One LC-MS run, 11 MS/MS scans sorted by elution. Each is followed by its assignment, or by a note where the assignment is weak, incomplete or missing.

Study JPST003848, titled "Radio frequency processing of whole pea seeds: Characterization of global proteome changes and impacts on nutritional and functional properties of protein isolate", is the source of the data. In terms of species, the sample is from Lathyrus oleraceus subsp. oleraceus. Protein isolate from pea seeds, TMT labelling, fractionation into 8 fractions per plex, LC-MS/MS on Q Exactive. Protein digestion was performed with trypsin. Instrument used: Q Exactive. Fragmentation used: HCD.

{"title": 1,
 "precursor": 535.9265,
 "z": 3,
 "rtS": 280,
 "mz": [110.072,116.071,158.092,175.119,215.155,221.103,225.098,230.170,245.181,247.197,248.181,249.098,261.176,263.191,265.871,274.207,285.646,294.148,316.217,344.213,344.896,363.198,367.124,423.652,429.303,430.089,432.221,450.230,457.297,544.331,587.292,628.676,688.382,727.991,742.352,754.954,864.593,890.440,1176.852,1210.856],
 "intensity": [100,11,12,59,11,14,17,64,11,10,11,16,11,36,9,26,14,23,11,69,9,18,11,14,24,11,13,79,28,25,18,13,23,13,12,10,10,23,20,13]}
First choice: [TMT6plex]-NISSGSDEHSSTR (98%)
Marked peaks: 110.072 [imm(H)]; 450.230 [y4]; 344.213 [b1]; 230.170 [whole tag]; 175.119 [y1]; 457.297 [b2]; 544.331 [b3]; 429.303 [a2]; 294.148 [y5^2+]; 890.440 [b7]; 688.382 [b5]; 363.198 [y3]; 587.292 [y5]; 225.098 [int HS]; 432.221 [y4-H2O]; 158.092 [y1-NH3]; 316.217 [a1]

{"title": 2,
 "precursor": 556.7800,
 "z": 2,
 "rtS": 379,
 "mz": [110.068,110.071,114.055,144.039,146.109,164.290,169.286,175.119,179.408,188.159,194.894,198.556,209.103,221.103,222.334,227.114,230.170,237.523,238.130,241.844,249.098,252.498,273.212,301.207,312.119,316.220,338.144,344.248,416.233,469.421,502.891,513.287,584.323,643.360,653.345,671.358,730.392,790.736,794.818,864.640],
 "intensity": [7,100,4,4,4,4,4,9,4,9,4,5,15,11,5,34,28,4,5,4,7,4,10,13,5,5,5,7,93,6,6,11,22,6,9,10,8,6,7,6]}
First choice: [TMT6plex]-ADPASSQHA (85%)
Marked peaks: 110.071 [imm(H)]; 416.233 [b2]; 227.114 [y2]; 230.170 [whole tag]; 584.323 [b4]; 209.103 [y2-H2O]; 301.207 [b1]; 513.287 [b3]; 273.212 [a1]; 671.358 [b5]; 653.345 [b5-H2O]; 643.360 [a5]; 338.144 [y3-NH3]

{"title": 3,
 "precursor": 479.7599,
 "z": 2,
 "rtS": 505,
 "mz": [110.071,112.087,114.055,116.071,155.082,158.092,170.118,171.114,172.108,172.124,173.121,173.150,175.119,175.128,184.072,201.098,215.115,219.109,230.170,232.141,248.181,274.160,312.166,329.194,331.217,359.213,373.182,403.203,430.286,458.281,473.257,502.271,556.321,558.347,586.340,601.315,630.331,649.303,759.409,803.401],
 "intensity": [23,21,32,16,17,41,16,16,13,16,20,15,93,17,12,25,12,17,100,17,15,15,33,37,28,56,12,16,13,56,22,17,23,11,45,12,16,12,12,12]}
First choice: no peptide assigned

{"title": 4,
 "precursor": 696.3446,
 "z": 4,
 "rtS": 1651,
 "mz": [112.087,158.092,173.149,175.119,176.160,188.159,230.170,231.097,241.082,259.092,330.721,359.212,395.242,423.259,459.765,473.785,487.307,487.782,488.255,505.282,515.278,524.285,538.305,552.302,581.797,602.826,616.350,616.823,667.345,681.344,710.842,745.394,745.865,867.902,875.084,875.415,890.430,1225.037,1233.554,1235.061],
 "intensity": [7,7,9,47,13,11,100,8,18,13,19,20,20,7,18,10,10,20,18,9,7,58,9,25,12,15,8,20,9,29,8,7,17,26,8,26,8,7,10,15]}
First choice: no confident match

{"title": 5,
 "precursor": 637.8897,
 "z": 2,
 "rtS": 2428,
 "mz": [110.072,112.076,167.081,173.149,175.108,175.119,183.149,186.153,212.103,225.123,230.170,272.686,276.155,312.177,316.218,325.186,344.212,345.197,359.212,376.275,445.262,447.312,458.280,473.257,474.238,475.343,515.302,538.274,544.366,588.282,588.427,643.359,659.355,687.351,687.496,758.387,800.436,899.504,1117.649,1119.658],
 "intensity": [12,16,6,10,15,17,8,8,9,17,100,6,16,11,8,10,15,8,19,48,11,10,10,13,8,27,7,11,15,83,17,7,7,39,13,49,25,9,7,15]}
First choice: [TMT6plex]-ENVDIVK[TMT6plex] (45%); else [TMT6plex]-ENDVIVK[TMT6plex] (35%)
Marked peaks under the best match: 230.170 [whole tag]; 376.275 [y1]; 687.351 [b4]; 475.343 [y2]; 800.436 [b5]; 359.212 [b1]; 588.427 [y3]; 473.257 [b2]; 445.262 [a2]; 899.504 [b6]; 659.355 [a4]

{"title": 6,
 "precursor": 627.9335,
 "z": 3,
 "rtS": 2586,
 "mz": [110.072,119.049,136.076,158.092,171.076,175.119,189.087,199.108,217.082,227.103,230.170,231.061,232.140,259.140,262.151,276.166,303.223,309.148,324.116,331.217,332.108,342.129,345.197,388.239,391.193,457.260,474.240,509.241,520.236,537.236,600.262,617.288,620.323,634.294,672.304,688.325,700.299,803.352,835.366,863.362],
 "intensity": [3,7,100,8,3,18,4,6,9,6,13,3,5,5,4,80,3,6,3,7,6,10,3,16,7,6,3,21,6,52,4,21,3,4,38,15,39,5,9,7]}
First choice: [+229.1629]-TGC[+45.9877]YYTDDAPEDTR (90%)
Marked peaks: 136.076 [imm(Y)]; 276.166 [y2]; 537.236 [b3]; 700.299 [b4]; 672.304 [a4]; 617.288 [y5]; 509.241 [a3]; 175.119 [y1]; 388.239 [b2]; 688.325 [y6]; 230.170 [whole tag]; 342.129 [int PED]; 835.366 [a5]; 217.082 [int TD]; 158.092 [y1-NH3]; 331.217 [b1]; 391.193 [y3]; 863.362 [b5]; 520.236 [y4]; 332.108 [int TDD]; 199.108 [int PE-CO]; 309.148 [y5^2+]; 227.103 [int PE]; 259.140 [y2-NH3]; 803.352 [y7]; 189.087 [int TD-CO]; 600.262 [y5-NH3]; 303.223 [a1]; 231.061 [int DD]; 324.116 [int PED-H2O]

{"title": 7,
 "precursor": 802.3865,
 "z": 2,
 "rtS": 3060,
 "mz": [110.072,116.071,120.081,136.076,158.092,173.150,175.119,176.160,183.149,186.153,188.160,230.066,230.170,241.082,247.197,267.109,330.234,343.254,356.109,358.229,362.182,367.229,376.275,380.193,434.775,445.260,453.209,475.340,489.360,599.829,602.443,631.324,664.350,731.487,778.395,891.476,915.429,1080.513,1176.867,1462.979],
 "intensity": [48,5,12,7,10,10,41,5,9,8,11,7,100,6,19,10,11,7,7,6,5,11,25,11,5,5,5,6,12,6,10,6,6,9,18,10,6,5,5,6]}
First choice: [TMT6plex]-QSEGFLMEYDR (90%)
Marked peaks: 230.170 [whole tag]; 175.119 [y1]; 778.395 [b5]; 120.081 [imm(F)]; 330.234 [a1]; 158.092 [y1-NH3]; 891.476 [b6]; 136.076 [imm(Y)]; 358.229 [b1]; 631.324 [b4]; 445.260 [b2]; 453.209 [y3]

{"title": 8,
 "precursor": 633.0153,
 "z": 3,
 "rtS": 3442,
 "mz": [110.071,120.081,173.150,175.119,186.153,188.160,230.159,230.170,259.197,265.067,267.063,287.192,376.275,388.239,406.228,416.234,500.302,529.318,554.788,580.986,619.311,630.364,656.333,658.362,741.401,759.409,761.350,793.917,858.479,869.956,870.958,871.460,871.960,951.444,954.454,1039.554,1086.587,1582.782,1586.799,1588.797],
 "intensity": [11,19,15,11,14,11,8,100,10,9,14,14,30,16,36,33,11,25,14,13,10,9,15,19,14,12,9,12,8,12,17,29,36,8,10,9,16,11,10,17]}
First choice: no confident match

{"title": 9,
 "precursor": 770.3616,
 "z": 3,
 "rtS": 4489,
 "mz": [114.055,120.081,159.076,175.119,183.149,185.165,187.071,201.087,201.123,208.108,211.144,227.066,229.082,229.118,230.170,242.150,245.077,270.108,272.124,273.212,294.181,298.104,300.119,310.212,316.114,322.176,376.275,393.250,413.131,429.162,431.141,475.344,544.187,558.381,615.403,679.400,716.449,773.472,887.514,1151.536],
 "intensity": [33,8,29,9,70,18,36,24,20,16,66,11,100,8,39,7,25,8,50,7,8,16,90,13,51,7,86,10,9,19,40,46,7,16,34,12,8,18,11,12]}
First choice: [+42.0106]-ADAEDIQPLVC[+45.9877]DNGTGM[+15.9949]VK[+229.1629] (90%)
Marked peaks: 229.082 [b2]; 300.119 [b3]; 376.275 [y1]; 183.149 [int PL-CO]; 211.144 [int PL]; 316.114 [int DAE]; 272.124 [a3]; 475.344 [y2]; 431.141 [int DAED]; 230.170 [whole tag]; 187.071 [int DA]; 615.403 [y4-CH4SO]; 114.055 [b1]; 159.076 [int GT]; 245.077 [int ED]; 201.087 [a2]; 201.123 [int DI-CO]; 429.162 [b4]; 773.472 [y6-CH4SO]; 558.381 [y3-CH4SO]; 298.104 [int DAE-H2O]; 310.212 [int PLV]; 1151.536 [y9-CH4SO]; 679.400 [y4]; 227.066 [int ED-H2O]; 887.514 [y7-CH4SO]; 716.449 [y5-CH4SO]; 229.118 [int DI]; 242.150 [int IQ]; 544.187 [b5]

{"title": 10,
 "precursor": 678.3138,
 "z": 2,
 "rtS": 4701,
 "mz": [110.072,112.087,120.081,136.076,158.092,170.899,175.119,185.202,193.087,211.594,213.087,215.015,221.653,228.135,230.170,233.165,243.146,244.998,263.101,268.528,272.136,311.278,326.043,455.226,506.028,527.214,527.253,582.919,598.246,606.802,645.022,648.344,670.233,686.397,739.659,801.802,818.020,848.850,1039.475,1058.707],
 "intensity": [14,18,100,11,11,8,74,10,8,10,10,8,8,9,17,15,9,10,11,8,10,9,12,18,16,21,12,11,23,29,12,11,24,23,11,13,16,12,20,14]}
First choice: unidentified

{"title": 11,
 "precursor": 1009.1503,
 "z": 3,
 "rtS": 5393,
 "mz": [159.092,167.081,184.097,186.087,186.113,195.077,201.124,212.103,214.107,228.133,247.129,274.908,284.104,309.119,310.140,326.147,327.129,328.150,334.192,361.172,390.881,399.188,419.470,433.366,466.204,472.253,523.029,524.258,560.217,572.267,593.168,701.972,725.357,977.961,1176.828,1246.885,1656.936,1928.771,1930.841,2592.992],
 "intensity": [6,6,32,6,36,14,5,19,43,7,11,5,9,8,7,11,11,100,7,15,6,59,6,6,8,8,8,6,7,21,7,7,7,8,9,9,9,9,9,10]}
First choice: no peptide assigned